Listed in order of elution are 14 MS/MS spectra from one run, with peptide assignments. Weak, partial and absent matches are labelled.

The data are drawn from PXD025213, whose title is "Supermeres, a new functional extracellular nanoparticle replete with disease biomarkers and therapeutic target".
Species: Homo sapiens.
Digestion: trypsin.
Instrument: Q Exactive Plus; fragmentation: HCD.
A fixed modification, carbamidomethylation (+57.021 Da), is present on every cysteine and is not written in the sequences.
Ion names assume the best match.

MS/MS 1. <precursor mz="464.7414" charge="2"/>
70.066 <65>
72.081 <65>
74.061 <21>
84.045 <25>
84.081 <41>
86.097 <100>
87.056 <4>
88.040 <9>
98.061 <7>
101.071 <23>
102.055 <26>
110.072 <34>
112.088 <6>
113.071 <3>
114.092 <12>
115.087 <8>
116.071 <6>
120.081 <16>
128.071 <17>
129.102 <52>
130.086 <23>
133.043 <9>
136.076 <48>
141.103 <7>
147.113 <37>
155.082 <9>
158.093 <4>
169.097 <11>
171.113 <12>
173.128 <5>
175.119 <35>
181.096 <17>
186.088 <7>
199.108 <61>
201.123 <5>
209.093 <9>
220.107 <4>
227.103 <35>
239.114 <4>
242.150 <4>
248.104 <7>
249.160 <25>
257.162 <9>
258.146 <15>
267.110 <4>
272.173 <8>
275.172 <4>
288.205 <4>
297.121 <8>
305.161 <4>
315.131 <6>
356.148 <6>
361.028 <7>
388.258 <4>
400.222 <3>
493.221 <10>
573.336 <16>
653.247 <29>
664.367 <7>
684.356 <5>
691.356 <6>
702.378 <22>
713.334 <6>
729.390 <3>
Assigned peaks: immonium L/I 86.097; a2+ 199.108; y1-H2O+ 129.102; immonium K-NH3 84.081; y1+ 147.113; b2+ 227.103; immonium E 102.055; immonium E-H2O 84.045; y1-NH3+ 130.086; immonium Q 101.071; y6+ 702.378; a1+ 128.071; y5+ 573.336; y2-NH3+ 258.146; b2-H2O+ 209.093; y2-H2O+ 257.162; int(EGQ-H2O) 297.121; b3+ 356.148; int(EGQ) 315.131; y3+ 388.258; y2+ 275.172
Shortlist:
  (+26.02)-EAEGQLQK (75%)

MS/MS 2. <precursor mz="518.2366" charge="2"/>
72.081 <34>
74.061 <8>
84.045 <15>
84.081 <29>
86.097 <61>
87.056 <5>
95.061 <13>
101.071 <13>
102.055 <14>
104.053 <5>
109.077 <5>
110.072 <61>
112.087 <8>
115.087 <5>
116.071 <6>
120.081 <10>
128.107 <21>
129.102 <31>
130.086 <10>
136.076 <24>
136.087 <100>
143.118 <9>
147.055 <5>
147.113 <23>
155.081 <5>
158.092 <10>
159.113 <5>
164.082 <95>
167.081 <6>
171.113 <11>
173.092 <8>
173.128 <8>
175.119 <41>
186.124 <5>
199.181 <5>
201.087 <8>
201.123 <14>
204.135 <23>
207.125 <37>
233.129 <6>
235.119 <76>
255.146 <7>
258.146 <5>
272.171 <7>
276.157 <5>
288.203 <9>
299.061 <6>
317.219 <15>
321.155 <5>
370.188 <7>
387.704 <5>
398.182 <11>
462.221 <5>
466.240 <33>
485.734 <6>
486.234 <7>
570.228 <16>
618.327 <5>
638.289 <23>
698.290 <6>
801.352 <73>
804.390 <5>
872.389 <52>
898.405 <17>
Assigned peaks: a1+ 136.087; b1+ 164.082; b2+ 235.119; y6+ 801.352; immonium H 110.072; y7+ 872.389; y1+ 175.119; a2+ 207.125; y3+ 466.240; immonium Y 136.076; y5+ 638.289; b5+ 570.228; immonium Q-NH3 84.045; immonium Q 101.071; b3+ 398.182; y1-NH3+ 158.092; immonium R-NH3 112.087; a3+ 370.188; b6+ 698.290; y2-NH3+ 321.155
Shortlist:
  (+26.02)-HAYGDQYR (85%)

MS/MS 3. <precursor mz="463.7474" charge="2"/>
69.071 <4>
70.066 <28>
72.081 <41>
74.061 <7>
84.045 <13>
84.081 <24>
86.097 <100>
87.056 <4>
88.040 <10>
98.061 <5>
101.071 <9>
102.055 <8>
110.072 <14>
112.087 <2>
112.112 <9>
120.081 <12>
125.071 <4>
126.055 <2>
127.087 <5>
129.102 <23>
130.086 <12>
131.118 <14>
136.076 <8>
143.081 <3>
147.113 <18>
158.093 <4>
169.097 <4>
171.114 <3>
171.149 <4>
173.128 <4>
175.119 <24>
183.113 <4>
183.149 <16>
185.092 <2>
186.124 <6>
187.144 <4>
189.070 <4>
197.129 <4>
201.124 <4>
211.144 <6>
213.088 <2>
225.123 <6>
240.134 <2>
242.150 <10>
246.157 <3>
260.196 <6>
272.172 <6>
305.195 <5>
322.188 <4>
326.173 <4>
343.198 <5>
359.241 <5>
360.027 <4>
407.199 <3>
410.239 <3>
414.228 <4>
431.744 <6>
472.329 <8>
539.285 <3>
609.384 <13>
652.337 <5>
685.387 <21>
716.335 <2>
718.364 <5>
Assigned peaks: no assignments
Shortlist: no reliable match

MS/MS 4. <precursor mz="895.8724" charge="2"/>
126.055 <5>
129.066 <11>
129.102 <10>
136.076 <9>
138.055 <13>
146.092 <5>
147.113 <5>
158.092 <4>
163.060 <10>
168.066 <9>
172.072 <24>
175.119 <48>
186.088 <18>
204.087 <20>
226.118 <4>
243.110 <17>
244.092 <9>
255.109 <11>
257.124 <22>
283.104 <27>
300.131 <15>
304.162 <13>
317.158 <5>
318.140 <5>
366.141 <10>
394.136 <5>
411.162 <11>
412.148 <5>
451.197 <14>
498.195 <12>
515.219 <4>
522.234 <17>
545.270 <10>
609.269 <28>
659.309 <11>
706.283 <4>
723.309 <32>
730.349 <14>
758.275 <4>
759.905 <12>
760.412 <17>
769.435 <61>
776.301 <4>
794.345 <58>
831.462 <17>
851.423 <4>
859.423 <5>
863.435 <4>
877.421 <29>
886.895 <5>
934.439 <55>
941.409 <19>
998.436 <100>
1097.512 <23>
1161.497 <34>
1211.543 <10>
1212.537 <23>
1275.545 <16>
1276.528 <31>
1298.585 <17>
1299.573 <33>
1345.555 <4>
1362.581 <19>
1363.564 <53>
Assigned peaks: y9+ 998.436; y7+ 794.345; y9-CH4SO+ 934.439; y12+ 1363.564; y1+ 175.119; y10+ 1161.497; y6+ 723.309; y11+ 1276.528; y8-CH4SO+ 877.421; y5+ 609.269; b4-NH3+ 283.104; b2+ 172.072; int(AGQ) 257.124; y8+ 941.409; int(NA) 186.088; b3+ 243.110; y4+ 522.234; b4+ 300.131; y3+ 451.197; y7-CH4SO+ 730.349; y2+ 304.162; b6-NH3+ 498.195; int(AG) 129.066; b5-NH3+ 411.162; y6-CH4SO+ 659.309; y5-CH4SO+ 545.270; immonium Y 136.076; b6+ 515.219; y6-NH3+ 706.283; y12-H2O+ 1345.555; y1-NH3+ 158.092
Shortlist:
  GNAGQSN(+0.98)YGFANSAM(+15.99)ER (75%)
  GNAGQ(+0.98)SNYGFANSAM(+15.99)ER (15%)
  GNAGQSNYGFANSAM(+15.99)ER as its M+1 isotope (5%)

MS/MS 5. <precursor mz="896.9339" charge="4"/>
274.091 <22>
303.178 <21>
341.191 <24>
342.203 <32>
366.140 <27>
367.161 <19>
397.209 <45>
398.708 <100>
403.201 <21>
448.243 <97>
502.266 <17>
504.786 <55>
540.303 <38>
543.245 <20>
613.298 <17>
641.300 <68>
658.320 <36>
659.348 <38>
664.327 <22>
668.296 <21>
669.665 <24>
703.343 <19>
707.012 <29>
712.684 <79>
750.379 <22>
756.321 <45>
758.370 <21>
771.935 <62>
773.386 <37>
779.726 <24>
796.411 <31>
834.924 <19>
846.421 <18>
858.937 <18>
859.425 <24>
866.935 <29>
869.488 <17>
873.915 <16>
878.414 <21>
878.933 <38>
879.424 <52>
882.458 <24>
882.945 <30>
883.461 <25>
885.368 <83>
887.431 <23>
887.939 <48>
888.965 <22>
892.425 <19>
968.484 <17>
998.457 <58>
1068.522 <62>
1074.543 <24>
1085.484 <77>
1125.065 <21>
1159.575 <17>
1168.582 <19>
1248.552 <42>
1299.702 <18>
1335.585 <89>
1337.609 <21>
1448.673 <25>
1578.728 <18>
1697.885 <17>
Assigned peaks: b6++ 398.708; b7++ 448.243; y12+ 1335.585; y8+ 885.368; b19+++ 712.684; y10+ 1085.484; y6+ 641.300; b19++ 1068.522; y9+ 998.457; b8++ 504.786; y7+ 756.321; y11+ 1248.552; b5+ 659.348; b9++ 540.303; b6+ 796.411; y13+ 1448.673; b18+++ 669.665; y3+ 341.191; b20+++ 750.379; y12++ 668.296; b20++ 1125.065; y10++ 543.245; parent-NH3++++ 892.425; b21++ 1168.582; b17++ 968.484; b21-H2O++ 1159.575
Shortlist:
  REPLYHVIATDKDEGPNAEISYSIEDGNEHGK as its M+1 isotope (99%)

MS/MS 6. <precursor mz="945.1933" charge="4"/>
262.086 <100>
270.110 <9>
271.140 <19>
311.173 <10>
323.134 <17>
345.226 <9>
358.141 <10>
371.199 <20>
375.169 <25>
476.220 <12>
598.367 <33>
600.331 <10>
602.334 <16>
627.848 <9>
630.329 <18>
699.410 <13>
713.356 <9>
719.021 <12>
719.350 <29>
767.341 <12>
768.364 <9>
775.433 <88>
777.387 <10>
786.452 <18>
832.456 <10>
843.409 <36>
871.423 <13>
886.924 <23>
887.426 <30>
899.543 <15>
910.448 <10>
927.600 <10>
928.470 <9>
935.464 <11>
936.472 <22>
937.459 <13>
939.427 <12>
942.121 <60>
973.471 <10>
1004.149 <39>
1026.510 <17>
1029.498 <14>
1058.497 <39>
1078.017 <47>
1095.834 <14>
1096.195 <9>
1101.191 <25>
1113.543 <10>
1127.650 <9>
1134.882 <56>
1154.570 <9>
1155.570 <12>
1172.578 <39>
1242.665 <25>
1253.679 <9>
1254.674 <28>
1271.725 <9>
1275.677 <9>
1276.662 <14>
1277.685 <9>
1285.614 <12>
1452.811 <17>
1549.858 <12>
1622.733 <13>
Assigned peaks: b2+ 262.086; y24+++ 942.121; y28+++ 1134.882; y18++ 1078.017; y26+++ 1058.497; y29+++ 1172.578; y25+++ 1004.149; y13++ 843.409; y14++ isotope 887.426; y18+++ isotope 719.350; y27+++ 1101.191; b3+ 375.169; y14++ 886.924; y5++ 371.199; y17++ 1029.498; y22+++ 871.423; b13+ 1622.733; b6+ 767.341; b4+ 476.220; y18+++ 719.021; y19++ 1113.543; b3-CH4SO+ 311.173; b3-NH3+ 358.141; y11++ 713.356; int(PGD) 270.110
Shortlist:
  NM(+15.99)ITQYWPDRETAPGDISPYTIPEEDRHCIR as its M+1 isotope (90%)

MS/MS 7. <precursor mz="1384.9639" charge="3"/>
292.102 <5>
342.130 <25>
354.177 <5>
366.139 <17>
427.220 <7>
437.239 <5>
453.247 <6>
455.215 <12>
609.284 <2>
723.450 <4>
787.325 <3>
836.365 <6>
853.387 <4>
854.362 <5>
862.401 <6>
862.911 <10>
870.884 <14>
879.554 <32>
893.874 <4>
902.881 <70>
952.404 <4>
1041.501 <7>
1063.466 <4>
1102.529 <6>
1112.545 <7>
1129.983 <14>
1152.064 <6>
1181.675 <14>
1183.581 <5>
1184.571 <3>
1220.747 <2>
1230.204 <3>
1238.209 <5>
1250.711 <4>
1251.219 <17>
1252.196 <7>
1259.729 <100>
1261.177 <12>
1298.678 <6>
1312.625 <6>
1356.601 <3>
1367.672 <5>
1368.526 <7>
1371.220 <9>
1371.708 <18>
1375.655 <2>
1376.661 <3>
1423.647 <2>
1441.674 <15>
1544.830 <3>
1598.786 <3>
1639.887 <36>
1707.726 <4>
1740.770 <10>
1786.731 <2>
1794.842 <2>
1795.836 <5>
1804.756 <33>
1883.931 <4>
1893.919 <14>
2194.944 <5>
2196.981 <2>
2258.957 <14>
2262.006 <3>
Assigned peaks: y16++ 902.881; y16+ 1804.756; int(PDE) 342.130; b14+ 1441.674; y16-CH4SO++ 870.884; y20++ 1129.983; b19+ 1893.919; y20+ 2258.957; int(PDEI) 455.215; b11+ 1112.545; y12+ 1368.526; b10+ 1041.501; b13+ 1312.625; int(PNAAV) 453.247; int(PNAA) 354.177; b18+ isotope 1795.836; int(EIPP) 437.239; b12+ 1183.581; y15++ 854.362; y16-H2O++ 893.874; y8+ 952.404; y15+ 1707.726; y16-H2O+ 1786.731; int(PPLEGD) 609.284; b14-H2O+ 1423.647; b18+ 1794.842
Shortlist:
  LGLGIDEDEVAAEEPNAAVPDEIPPLEGDEDASRM(+15.99)EEVD as its M+1 isotope (85%)

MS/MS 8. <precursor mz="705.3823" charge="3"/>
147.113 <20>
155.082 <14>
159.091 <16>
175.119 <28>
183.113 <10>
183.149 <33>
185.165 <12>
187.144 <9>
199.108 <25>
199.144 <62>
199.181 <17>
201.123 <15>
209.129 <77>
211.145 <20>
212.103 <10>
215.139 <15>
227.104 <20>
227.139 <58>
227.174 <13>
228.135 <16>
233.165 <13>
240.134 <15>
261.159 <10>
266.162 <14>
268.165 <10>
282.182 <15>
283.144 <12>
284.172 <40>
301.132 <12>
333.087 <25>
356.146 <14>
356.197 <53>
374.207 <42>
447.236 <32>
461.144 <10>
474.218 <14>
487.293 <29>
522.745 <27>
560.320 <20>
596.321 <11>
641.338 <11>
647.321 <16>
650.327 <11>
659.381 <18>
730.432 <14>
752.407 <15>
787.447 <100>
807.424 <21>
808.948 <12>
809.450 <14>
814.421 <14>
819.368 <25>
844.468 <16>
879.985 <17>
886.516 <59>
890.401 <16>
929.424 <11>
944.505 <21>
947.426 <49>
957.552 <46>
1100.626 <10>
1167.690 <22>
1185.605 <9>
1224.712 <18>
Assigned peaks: y7+ 787.447; b2-H2O+ 209.129; a2+ 199.144; y8+ 886.516; b2+ 227.139; b3-H2O+ 356.197; b9+ 947.426; y9+ 957.552; b3+ 374.207; y2+ 284.172; int(PL-CO) 183.149; y3+ 447.236; b4+ 487.293; int(CGD) 333.087; b7+ 819.368; y11+ 1167.690; int(PL) 211.145; y4+ 560.320; y1+ 147.113; y12+ 1224.712; b8+ 890.401; int(AVG) 228.135; b5+ 647.321; int(PLA) 282.182; y6+ 730.432; int(GP) 155.082; y2-H2O+ 266.162; y16++ 814.421; int(FL-CO) 233.165; int(YH) 301.132; b9-H2O+ 929.424; int(GPL) 268.165; int(FL) 261.159
Shortlist:
  (+26.02)-VTFLCGDAGPLAVGAVIYHK (90%)

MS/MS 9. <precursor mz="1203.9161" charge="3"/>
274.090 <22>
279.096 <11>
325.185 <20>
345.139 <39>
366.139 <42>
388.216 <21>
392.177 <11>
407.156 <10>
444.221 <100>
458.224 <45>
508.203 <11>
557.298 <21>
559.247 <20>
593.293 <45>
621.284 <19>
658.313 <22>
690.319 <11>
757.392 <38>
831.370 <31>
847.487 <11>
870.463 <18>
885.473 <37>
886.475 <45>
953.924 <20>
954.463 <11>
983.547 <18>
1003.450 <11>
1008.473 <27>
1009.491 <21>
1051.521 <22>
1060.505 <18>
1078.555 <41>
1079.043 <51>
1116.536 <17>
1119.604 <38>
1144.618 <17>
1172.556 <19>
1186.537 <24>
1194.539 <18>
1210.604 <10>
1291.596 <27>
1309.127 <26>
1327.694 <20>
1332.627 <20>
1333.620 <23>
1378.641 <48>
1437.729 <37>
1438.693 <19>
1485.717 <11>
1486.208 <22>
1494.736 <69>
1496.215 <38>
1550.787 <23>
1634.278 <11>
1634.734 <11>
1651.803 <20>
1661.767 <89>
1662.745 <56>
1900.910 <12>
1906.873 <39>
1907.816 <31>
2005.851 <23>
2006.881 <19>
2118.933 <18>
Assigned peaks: y4+ 444.221; y16+ 1661.767; y28++ 1494.736; y13+ 1378.641; b4+ 458.224; a5+ 593.293; int(TQD) 345.139; y18+ 1906.873; y16++ 831.370; y9+ 1008.473; y12+ 1291.596; y28-NH3++ 1486.208; int(PQFGEV) 658.313; y5+ 557.298; b3-H2O+ 325.185; int(PQFGE) 559.247; y18++ 953.924; b5+ 621.284; y11+ 1194.539; y21++ 1116.536; int(TQDY) 508.203; y19++ 1003.450; y28-H2O++ 1485.717; int(QDY) 407.156
Shortlist:
  ITQDYPQFGEVVLLVNMPADSPADEGQHLPDGR as its M+1 isotope (55%)
  ITQDYPQFGEVVLLVN(+0.98)MPADSPADEGQHLPDGR (20%)

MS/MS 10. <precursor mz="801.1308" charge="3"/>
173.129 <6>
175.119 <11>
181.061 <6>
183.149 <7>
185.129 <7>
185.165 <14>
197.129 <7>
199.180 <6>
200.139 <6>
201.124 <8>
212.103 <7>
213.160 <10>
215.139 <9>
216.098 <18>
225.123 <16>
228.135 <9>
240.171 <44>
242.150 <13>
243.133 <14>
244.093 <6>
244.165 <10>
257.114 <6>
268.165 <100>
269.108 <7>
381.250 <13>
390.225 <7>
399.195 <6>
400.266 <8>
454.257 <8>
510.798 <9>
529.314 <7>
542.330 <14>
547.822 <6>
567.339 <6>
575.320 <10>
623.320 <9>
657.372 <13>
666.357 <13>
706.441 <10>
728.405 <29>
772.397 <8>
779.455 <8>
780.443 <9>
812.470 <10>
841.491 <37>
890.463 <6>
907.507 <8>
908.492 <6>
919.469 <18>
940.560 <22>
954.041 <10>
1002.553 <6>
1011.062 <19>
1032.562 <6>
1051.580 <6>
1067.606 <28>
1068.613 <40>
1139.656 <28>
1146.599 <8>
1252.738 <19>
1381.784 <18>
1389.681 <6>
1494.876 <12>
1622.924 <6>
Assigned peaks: b2+ 268.165; a2+ 240.171; y9+ 1068.613; y7+ 841.491; y6+ 728.405; y19++ 1067.606; y10+ 1139.656; y8+ 940.560; y18++ 1011.062; y11+ 1252.738; y12+ 1381.784; int(LE-H2O) 225.123; int(LE) 243.133; int(VL-CO) 185.165; b6+ 666.357; y5+ 657.372; int(QL) 242.150; b3+ 381.250; y13+ 1494.876; int(VL) 213.160; y17++ 954.041; y2+ 244.165; int(LN) 228.135; int(LE-CO) 215.139; b8+ 907.507; y3+ 400.266; y4+ 529.314; int(LA) 185.129; int(LN-CO) 200.139; y14+ 1622.924; y9-NH3+ 1051.580; b8-NH3+ 890.463
Shortlist:
  (+26.02)-LQLNGNLQLELAQVLAQERPK (85%)

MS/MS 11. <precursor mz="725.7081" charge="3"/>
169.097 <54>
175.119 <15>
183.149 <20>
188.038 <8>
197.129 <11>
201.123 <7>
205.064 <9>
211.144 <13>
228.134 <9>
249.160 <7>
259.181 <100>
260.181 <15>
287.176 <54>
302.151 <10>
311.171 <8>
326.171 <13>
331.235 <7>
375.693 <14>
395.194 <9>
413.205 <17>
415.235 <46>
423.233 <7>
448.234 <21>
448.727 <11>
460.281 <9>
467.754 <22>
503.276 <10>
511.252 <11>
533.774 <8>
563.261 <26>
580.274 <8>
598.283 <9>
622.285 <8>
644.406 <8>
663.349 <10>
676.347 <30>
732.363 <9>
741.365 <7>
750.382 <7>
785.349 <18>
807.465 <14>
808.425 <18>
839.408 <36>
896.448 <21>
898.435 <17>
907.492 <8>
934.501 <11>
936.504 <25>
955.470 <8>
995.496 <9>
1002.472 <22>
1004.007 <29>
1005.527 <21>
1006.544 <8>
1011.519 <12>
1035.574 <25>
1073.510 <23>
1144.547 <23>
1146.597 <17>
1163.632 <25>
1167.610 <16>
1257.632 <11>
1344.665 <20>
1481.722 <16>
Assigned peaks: b2+ 169.097; y6+ 839.408; y5+ 676.347; y17++ 1004.007; y4+ 563.261; y9+ 1144.547; y8+ 1073.510; y7+ 1002.472; y3+ 448.234; y11+ 1344.665; int(PLDS) 413.205; y12+ 1481.722; y1+ 175.119; int(PLD) 326.171; y10+ 1257.632; int(AYYI) 511.252; int(PLDSIH) 663.349; y17-NH3++ 995.496; y12-H2O++ 732.363; y16++ 955.470; y12++ 741.365; b14++ 750.382
Shortlist:
  (+26.02)-AAPLDSIHSLAAYYIDCIR (85%)

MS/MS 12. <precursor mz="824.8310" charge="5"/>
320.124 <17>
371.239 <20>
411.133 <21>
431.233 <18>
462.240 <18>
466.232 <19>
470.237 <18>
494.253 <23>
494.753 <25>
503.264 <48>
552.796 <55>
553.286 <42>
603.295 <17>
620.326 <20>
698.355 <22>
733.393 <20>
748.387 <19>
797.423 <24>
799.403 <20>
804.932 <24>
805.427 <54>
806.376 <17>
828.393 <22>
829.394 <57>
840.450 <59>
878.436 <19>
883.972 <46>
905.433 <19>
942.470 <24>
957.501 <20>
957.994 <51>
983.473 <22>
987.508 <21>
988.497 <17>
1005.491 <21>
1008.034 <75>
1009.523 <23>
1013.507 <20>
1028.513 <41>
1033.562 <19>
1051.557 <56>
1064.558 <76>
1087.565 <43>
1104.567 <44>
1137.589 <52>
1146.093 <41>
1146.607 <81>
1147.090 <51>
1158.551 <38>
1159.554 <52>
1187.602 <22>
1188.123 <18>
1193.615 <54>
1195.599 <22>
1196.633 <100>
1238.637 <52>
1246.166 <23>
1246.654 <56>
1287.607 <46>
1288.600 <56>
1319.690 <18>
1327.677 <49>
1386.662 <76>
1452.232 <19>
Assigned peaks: y22++ 1196.633; y20++ 1064.558; y19++ 1008.034; y16++ 840.450; b11++ 552.796; y15++ isotope 805.427; y11+ 1193.615; y21-NH3++ 1137.589; y18++ isotope 957.994; y24++ 1327.677; b10++ 503.264; y17++ 883.972; b11+ 1104.567; b11-NH3+ 1087.565; y21++ 1146.093; b10-NH3++ 494.753; y7+ 797.423; y15++ 804.932; b10-H2O++ 494.253; y23++ 1246.166; y22-H2O++ 1187.602; y6+ 698.355; b10-H2O+ 987.508; int(SCY) 411.133; b6+ 620.326; b7+ 733.393; y18++ 957.501; y14++ 748.387; b9-NH3++ 466.232; y22-NH3++ 1188.123; y4+ 470.237; b8++ 431.233; b10-NH3+ 988.497; b6-NH3+ 603.295
Shortlist:
  QPHSGLLQSGVISCYVTYLTFSALSSKPAEVVLDEHGK as its M+2 isotope (99%)

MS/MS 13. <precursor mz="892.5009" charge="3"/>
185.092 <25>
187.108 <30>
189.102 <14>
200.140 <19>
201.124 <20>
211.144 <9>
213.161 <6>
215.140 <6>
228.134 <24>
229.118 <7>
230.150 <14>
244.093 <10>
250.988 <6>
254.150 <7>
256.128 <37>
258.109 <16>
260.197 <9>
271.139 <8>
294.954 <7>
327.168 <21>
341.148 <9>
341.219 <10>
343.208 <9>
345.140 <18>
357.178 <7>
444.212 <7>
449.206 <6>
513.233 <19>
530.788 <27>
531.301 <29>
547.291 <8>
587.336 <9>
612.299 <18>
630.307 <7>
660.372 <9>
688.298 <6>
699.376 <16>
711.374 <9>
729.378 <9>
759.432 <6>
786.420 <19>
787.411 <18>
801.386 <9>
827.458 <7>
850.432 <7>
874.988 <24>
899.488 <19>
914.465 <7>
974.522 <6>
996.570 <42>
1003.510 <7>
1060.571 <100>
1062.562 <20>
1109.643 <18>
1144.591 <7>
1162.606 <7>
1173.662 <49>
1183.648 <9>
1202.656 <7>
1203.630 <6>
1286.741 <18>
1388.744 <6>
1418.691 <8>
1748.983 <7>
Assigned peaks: y9+ 1060.571; y10+ 1173.662; y9-CH4SO+ 996.570; b3-H2O+ 256.128; b2+ 187.108; y9++ 530.788; int(NL) 228.134; b4-H2O+ 327.168; b11+ 1062.562; int(DL-CO) 201.124; int(NL-CO) 200.140; b6-H2O+ 513.233; b7-H2O+ 612.299; y11+ 1286.741; int(SAAD) 345.140; int(AAD) 258.109; int(NLI) 341.219; int(QD) 244.093; int(LP) 211.144; b8-H2O+ 711.374; b8+ 729.378; y10++ 587.336; y2+ 260.197; int(GVN) 271.139; int(QDL) 357.178; int(DL) 229.118; int(SQDL) 444.212; b7+ 630.307; y7+ 850.432; int(PLM(+15.99)SQD) 688.298; int(VL) 213.161; b14+ 1388.744
Shortlist:
  SVSAADVVLYGVNLILPLM(+15.99)SQDLLK as its M+1 isotope (90%)

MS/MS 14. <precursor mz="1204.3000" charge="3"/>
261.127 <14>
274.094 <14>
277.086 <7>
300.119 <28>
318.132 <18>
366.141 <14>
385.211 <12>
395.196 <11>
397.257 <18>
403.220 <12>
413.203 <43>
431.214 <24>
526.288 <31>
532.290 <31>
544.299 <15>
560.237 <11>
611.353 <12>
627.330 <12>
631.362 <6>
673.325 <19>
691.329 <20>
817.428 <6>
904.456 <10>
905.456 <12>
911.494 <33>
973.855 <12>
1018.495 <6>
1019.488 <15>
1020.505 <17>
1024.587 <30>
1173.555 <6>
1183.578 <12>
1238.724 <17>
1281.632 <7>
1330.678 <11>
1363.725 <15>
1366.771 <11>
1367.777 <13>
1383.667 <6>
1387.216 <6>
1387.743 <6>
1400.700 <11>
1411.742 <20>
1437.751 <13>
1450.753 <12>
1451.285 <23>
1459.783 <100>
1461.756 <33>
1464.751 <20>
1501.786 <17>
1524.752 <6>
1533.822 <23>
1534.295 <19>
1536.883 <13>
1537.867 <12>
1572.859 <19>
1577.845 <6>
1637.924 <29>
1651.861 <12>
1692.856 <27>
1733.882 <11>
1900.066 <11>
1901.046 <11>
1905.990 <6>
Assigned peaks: y26++ 1459.783; b4-H2O+ 413.203; y8+ 911.494; b5-H2O+ 526.288; y9+ 1024.587; y15+ 1637.924; b3-H2O+ 300.119; b4+ 431.214; b6+ 691.329; b6-H2O+ 673.325; b3+ 318.132; y3+ 397.257; y11+ 1238.724; b5+ 544.299; int(IM(+15.99)) 261.127; y12+ isotope 1367.777; y14+ 1536.883; y26-H2O++ 1450.753; a4+ 403.220; y5+ 611.353; y17+ 1900.066; y12+ 1366.771; y27-NH3++ 1524.752
Shortlist:
  ETSIIM(+15.99)PPVFTSFQDYVTGLQTLISNVVDHIK as its M+2 isotope (90%)